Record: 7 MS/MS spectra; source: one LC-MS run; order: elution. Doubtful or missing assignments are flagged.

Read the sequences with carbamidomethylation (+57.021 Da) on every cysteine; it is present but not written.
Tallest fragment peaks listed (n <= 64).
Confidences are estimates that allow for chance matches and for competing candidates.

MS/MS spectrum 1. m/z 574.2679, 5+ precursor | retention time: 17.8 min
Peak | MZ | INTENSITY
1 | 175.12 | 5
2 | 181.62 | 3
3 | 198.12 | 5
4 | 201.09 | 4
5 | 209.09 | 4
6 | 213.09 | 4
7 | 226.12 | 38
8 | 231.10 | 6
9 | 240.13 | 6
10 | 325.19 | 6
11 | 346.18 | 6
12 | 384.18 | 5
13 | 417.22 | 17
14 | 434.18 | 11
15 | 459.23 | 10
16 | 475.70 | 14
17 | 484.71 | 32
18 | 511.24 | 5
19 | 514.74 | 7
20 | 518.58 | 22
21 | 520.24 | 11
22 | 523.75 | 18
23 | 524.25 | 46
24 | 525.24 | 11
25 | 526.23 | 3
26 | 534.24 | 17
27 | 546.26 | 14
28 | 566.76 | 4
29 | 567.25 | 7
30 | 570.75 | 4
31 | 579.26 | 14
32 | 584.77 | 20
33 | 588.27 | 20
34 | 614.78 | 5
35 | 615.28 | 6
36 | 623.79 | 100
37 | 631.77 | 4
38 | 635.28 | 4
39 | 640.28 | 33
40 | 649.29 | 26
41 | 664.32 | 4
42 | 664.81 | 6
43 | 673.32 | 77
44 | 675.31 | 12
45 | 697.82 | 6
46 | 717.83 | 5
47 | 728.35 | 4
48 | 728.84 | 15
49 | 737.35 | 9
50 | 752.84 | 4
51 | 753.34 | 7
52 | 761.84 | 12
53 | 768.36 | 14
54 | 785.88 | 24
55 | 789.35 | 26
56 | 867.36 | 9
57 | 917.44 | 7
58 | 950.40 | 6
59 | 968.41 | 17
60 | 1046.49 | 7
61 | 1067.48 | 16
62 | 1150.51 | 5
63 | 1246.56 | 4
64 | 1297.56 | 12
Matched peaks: 175.12: y1 | 346.18: y3 | 417.22: y4 | 546.26: y5 | 675.31: y6 | 789.35: y7 | 917.44: y8 | 459.23: y8^2 | 1046.49: y9 | 523.75: y9^2 | 588.27: y10^2 | 1246.56: y11 | 623.79: y11^2 | 673.32: y12^2 | 737.35: y13^2 | 785.88: y14^2 | 524.25: y14^3 | 867.36: b8 | 434.18: b8^2 | 968.41: b9 | 484.71: b9^2 | 1067.48: b10 | 534.24: b10^2 | 584.77: b11^2 | 1297.56: b12 | 649.29: b12^2 | 697.82: b13^2 | 761.84: b14^2 | 514.74: y9-H2O^2 | 579.26: y10-H2O^2 | 614.78: y11-H2O^2 | 615.28: y11-NH3^2 | 664.32: y12-H2O^2 | 664.81: y12-NH3^2 | 728.35: y13-H2O^2 | 728.84: y13-NH3^2 | 950.40: b9-H2O | 475.70: b9-H2O^2 | 525.24: b10-H2O^2 | 1150.51: b11-H2O | 640.28: b12-H2O^2 | 752.84: b14-H2O^2 | 198.12: int PQ-CO | 201.09: int AE | 213.09: int TE-H2O | 226.12: int PQ | 231.10: int TE | 325.19: int PQV | 753.34: b14-H2O^2+i
Assignment: KGHEENGDTVTEPQVAEEKNEEANGR [99%]
Monoisotopic mass: 2866.2965 Da; Precursor mass error: +2.3 ppm; Neutral mass: 2866.303 Da

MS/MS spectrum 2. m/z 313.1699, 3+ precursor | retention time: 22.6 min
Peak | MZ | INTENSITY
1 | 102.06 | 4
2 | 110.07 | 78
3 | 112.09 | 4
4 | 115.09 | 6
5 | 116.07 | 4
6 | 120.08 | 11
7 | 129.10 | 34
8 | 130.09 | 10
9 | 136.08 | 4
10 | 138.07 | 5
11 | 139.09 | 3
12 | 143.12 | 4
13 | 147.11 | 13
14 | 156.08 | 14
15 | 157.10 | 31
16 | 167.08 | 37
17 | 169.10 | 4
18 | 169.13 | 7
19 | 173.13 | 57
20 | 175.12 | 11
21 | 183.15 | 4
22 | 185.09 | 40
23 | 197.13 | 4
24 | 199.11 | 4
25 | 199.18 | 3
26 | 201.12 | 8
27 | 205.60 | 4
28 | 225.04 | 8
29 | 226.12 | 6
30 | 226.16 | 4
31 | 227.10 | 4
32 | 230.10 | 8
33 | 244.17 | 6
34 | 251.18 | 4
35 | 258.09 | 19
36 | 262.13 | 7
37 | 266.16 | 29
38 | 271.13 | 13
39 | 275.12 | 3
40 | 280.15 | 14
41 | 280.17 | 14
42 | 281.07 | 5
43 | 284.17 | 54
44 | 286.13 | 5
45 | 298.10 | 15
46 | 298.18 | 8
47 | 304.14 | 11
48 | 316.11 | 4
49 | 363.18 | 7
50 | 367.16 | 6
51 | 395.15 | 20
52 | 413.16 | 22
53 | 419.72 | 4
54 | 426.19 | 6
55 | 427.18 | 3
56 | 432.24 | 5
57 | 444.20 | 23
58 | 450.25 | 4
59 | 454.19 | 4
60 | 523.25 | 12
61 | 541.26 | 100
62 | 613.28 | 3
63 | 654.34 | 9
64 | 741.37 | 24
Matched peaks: 147.11: y1 | 284.17: y2 | 444.20: y3 | 541.26: y4 | 271.13: y4^2 | 741.37: y6 | 419.72: y7^2 | 280.15: y7^3 | 197.13: b2 | 129.10: y1-H2O | 130.09: y1-NH3 | 266.16: y2-H2O | 426.19: y3-H2O | 427.18: y3-NH3 | 523.25: y4-H2O | 169.13: a2 | 280.17: int PSL-H2O | 298.18: int PSL | 395.15: int PCH | 110.07: imm H
Assignment: VPSLPCHK [99%]
Monoisotopic mass: 936.4851 Da; Precursor mass error: +2.9 ppm; Neutral mass: 936.488 Da

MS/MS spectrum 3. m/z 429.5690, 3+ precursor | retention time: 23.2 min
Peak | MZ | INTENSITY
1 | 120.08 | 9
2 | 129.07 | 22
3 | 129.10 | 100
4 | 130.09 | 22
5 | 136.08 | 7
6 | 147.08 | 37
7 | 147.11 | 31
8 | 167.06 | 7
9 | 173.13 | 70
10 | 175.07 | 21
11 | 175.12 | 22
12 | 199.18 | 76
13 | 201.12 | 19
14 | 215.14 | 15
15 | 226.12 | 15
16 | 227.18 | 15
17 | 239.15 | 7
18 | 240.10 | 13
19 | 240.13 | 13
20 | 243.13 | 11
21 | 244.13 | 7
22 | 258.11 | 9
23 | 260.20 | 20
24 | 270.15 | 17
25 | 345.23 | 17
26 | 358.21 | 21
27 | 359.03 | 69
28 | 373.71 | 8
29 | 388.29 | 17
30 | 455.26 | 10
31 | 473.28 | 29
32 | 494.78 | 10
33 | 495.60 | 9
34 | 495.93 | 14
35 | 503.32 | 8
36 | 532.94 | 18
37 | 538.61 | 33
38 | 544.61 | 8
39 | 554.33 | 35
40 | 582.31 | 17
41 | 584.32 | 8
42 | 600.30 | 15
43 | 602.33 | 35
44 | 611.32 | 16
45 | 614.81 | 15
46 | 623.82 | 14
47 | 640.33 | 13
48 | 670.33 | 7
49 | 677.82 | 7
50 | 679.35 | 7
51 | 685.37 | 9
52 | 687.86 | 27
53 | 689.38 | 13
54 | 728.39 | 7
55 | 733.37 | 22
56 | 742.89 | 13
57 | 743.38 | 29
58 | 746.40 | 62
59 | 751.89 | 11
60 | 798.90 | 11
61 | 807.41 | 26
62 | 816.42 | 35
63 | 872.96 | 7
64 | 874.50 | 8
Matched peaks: 175.12: y1 | 345.23: y3 | 473.28: y4 | 602.33: y5 | 733.37: y6 | 358.21: b4 | 455.26: b5 | 554.33: b6 | 685.37: b7 | 584.32: y5-H2O
Assignment: KATGPVMEQAVR [99%]
Monoisotopic mass: 1285.6813 Da; Precursor mass error: +3.0 ppm; Neutral mass: 1285.685 Da

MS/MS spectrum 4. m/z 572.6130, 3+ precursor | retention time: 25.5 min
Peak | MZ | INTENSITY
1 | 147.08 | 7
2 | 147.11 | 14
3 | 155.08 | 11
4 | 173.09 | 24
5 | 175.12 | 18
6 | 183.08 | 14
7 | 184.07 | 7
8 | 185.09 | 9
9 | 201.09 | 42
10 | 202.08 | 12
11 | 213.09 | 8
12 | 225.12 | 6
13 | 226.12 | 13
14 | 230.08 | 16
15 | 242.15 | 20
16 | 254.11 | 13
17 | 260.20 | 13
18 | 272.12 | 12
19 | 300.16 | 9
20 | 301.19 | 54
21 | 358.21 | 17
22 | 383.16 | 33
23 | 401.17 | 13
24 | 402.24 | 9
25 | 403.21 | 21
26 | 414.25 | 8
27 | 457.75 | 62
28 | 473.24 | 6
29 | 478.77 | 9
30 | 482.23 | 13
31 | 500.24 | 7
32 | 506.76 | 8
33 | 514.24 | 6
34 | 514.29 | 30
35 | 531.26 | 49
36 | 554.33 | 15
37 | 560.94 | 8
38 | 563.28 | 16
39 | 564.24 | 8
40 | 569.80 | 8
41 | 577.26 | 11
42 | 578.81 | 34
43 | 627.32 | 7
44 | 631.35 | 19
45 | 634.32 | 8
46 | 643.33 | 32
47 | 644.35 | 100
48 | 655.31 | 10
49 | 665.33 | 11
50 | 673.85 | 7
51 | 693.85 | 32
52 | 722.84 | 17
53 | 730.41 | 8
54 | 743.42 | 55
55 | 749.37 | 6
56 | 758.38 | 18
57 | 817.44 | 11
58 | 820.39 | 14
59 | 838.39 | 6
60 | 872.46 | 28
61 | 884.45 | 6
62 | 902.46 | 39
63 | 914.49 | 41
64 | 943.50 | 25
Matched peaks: 175.12: y1 | 414.25: y7^2 | 478.77: y8^2 | 514.29: y9^2 | 578.81: y10^2 | 643.33: y11^2 | 693.85: y12^2 | 758.38: y13^2 | 201.09: b2 | 569.80: y10-H2O^2 | 634.32: y11-H2O^2 | 749.37: y13-H2O^2 | 183.08: b2-H2O | 173.09: a2 | 254.11: int AEA-H2O | 272.12: int AEA | 401.17: int EAEA
Assignment: EAETEEAEAQSRPLR [99%]
Monoisotopic mass: 1714.8122 Da; Precursor mass error: +2.9 ppm; Neutral mass: 1714.817 Da

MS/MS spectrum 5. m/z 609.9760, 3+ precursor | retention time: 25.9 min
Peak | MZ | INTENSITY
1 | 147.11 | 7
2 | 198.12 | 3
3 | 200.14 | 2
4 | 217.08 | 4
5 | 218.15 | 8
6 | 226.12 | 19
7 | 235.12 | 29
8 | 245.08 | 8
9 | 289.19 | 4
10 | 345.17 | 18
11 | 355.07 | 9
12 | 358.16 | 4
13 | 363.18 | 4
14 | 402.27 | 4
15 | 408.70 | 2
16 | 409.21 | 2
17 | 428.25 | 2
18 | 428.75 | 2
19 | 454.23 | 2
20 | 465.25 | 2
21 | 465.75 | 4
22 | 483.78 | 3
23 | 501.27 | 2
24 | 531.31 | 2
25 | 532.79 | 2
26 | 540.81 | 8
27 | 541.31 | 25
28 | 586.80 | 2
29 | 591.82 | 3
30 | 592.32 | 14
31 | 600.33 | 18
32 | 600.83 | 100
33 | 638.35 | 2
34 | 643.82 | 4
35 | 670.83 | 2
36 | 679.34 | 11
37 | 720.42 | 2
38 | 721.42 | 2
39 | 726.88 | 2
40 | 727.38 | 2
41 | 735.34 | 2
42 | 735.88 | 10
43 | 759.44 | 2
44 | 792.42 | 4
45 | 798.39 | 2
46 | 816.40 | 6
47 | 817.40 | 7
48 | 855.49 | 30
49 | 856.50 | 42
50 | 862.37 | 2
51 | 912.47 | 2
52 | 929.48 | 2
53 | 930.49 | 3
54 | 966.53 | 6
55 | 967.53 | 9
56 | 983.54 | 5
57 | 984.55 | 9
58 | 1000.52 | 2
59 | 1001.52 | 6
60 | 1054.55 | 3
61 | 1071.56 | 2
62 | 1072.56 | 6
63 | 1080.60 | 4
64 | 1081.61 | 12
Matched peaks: 147.11: y1 | 586.80: y12^2 | 643.82: y13^2 | 679.34: y14^2 | 735.88: y15^2 | 792.42: y16^2 | 245.08: b2 | 358.16: b3 | 670.83: y14-NH3^2 | 726.88: y15-H2O^2 | 727.38: y15-NH3^2 | 217.08: a2
Assignment: DEILANGGSLSHHHGVGK [90%]
Monoisotopic mass: 1826.9024 Da; Precursor mass error: +2.1 ppm; Neutral mass: 1826.906 Da
Another precursor seems to contribute: HPQPGAVELAAK, charge 2, m/z 609.34; its peaks: 218.15: y2 | 235.12: b2 | 289.19: y3 | 363.18: b3 | 402.27: y4 | 531.31: y5 | 816.40: b8 | 855.49: y9 | 929.48: b9 | 1000.52: b10 | 1071.56: b11 | 1080.60: y11

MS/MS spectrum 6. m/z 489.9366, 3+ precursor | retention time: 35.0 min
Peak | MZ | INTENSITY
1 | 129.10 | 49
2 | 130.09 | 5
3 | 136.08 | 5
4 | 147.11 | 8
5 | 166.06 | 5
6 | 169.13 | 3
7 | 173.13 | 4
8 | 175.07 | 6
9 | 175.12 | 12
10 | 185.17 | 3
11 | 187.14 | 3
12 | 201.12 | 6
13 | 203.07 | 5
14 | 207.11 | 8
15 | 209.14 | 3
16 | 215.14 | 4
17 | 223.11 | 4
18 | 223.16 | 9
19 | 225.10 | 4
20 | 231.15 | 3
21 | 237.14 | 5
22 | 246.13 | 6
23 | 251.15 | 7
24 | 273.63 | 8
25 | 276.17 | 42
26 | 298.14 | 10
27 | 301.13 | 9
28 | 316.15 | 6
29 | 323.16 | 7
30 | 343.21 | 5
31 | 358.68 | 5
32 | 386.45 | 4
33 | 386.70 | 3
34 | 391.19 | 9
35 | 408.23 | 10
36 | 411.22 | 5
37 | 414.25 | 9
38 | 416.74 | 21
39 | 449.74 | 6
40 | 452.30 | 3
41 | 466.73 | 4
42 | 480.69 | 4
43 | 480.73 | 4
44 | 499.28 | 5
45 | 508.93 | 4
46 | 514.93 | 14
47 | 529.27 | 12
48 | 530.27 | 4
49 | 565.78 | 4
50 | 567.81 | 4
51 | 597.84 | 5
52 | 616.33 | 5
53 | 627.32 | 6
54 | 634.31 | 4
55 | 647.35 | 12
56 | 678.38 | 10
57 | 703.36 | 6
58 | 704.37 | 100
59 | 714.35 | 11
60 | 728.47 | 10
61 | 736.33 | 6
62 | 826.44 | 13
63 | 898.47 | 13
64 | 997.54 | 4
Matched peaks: 175.12: y1 | 343.21: y3 | 414.25: y4 | 529.27: y5 | 452.30: b4 | 826.44: b8 | 237.14: b2-NH3
Assignment: RPVVTTGDLDAPAR [90%]
Monoisotopic mass: 1466.7841 Da; Precursor mass error: +2.6 ppm; Neutral mass: 1466.788 Da
Another precursor seems to contribute: DSLVHSSPHVALSHVDTR, charge 4, m/z 490.00; its peaks: 203.07: b2 | 276.17: y2 | 316.15: b3 | 391.19: y3 | 627.32: y5 | 714.35: y6 | 898.47: y8 | 997.54: y9

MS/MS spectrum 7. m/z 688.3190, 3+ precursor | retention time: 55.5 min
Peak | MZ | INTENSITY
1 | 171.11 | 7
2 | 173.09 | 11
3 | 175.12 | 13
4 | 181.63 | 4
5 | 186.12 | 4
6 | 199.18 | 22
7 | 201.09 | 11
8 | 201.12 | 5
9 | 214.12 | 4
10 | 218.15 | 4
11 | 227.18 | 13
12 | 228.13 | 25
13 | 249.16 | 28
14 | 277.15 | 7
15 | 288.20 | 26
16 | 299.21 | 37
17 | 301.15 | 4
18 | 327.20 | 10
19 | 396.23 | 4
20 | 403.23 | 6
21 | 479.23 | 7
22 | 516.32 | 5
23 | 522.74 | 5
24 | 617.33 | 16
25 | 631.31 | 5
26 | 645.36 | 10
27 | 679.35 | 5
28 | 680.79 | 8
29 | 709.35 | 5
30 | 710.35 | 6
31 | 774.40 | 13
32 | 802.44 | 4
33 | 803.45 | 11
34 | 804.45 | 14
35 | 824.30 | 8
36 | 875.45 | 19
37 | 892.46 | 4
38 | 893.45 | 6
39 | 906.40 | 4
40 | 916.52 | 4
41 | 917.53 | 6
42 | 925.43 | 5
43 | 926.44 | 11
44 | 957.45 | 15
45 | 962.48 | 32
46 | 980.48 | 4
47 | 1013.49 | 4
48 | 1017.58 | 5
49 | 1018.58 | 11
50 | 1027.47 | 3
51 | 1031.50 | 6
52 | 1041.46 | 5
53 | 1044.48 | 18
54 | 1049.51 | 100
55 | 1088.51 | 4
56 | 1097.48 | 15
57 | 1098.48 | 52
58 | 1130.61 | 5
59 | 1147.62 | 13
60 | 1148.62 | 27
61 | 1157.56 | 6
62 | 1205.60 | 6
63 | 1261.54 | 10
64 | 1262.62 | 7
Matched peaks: 957.45: y8 | 479.23: y8^2 | 1044.48: y9 | 522.74: y9^2 | 1157.56: y10 | 201.09: b2 | 893.45: y8-CH4SO | 980.48: y9-CH4SO | 173.09: a2
Assignment: AEEGYENLLSPSDM(+15.99)NHLK [60%]
Neutral mass: 2061.935 Da

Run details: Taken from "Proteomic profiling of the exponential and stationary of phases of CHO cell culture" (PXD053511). Organism: Cricetulus griseus. Cells treated briefly with cycloheximide, pelleted, RIPA lysis with sonication, semi-automated SP3 tryptic digestion; nano-LC C18 (50 cm PepMap) 140 min gradient, Orbitrap Eclipse positive-mode DDA with HCD, Orbitrap MS2. Recorded for this sample: strain: CHO-K1GS (non-antibody producing); material: cell pellet; medium: CD FortiCHO with 4 mM L-glutamine; treatment: cycloheximide before harvest; dose: 100 µg/ml for 5 min; time: 96 h (exponential phase). Digestion protease: trypsin. The measurements used Orbitrap Eclipse as the mass spectrometer and HCD for fragmentation.